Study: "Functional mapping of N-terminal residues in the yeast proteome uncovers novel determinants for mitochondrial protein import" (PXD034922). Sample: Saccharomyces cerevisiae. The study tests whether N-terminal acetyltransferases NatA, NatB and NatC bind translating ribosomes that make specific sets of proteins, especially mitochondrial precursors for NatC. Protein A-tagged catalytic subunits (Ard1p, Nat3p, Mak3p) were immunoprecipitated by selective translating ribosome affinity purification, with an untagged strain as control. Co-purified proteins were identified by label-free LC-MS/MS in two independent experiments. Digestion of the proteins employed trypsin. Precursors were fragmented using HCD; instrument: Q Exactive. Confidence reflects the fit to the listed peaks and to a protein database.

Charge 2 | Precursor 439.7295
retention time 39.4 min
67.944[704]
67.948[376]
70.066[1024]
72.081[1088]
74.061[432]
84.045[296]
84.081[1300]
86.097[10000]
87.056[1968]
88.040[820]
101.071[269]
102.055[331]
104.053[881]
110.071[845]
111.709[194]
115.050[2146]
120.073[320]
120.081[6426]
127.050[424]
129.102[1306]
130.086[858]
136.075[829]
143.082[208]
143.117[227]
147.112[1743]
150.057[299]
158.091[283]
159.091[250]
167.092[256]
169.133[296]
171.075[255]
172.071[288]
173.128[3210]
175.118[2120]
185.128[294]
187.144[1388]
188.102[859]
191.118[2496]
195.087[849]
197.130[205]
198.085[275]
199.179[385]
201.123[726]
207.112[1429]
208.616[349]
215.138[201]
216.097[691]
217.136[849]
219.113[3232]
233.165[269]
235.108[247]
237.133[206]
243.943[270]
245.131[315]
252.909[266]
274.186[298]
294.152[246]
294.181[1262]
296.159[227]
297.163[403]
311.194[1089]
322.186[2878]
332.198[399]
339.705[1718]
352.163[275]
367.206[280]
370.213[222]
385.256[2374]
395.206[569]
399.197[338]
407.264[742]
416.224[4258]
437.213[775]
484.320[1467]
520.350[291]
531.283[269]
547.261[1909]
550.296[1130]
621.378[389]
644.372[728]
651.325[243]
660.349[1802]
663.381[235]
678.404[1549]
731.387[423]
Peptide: FAIMPGSR - very likely
Elemental formula: C39H63N11O10S
Explained intensity: 43%
Cleavages seen: 5 of 7
Taxon: Saccharomyces cerevisiae
Precursor neutral mass: 877.444 Da
Explained peaks:
86.097	Imm-L/I
120.081	Imm-F
416.224	y(4)
219.113	b(2)
191.118	a(2)
175.118	y(1)
547.261	y(5)
660.349	y(6)
70.066	Imm-P
104.053	Imm-M
217.136	int IM-CO
731.387	y(7)
332.198	b(3)
208.616	y(4)^2+
399.197	y(4)-NH3
245.131	int IM
185.128	int AI
158.091	y(1)-NH3